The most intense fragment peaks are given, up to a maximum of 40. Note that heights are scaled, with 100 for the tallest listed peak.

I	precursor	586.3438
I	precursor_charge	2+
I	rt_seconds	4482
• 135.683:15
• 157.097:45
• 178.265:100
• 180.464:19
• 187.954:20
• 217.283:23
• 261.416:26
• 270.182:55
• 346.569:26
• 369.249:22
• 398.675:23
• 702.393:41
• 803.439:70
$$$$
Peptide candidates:
1) [Carbamyl]-ILVTGGSGLVGR | about even
Precursor neutral mass: 1170.673 Da
Peak labels:
y9: 803.439
b2: 270.182
b1: 157.097
y8: 702.393
b3: 369.249

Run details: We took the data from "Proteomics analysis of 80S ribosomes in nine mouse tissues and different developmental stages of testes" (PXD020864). The biological source of the sample is Mus musculus. Recorded for this sample: material: testis; time: adult; extract: 80S ribosome (monosome) proteins. Protease: trypsin. Precursors were fragmented using HCD; instrument: Orbitrap Fusion Lumos.